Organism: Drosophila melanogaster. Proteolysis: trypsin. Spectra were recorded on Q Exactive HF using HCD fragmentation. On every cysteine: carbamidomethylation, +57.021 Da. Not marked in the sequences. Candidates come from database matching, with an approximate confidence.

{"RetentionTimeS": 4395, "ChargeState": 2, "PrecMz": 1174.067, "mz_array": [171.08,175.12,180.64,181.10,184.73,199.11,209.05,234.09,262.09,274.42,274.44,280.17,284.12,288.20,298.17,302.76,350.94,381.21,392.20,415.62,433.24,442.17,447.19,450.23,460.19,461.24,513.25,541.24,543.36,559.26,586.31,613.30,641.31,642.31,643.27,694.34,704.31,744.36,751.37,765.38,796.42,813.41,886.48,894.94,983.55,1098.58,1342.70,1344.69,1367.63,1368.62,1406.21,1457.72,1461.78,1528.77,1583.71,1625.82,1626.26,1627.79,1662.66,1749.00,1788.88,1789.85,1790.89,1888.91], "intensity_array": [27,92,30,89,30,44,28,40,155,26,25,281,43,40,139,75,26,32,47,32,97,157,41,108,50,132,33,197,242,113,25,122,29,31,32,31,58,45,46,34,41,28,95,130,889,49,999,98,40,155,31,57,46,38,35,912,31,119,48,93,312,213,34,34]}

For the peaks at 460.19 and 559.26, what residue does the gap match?
For a gap of 99.07, the match is valine (V), with residue mass 99.07.

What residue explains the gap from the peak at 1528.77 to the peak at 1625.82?
The spacing of 97.05 matches proline (P), whose residue mass is 97.05.

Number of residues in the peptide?
Peptide length = 21 residues.

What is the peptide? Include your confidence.
CTPTVYPADPFDPVEDAAILR (almost certain)

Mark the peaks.
175.12 (y1); 288.20 (y2); 543.36 (y5); 983.55 (y9); 1098.58 (y10); 1342.70 (y12); 1457.72 (y13); 1528.77 (y14); 1625.82 (y15); 813.41 (y15²⁺); 1788.88 (y16); 894.94 (y16²⁺); 262.09 (b2); 460.19 (b4); 559.26 (b5); 442.17 (b4-H2O); 541.24 (b5-H2O); 704.31 (b6-H2O); 234.09 (a2); 181.10 (int(TP-H2O)); 199.11 (int(TP)); 280.17 (int(PTV-H2O)); 284.12 (int(PAD)); 298.17 (int(PTV)); 447.19 (int(YPAD)); 461.24 (int(PTVY)); 643.27 (int(PADPFD))

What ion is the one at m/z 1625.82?
Peak m/z 1625.82 -> y15: the last 15 residues (PADPFDPVEDAAILR), charge 1+.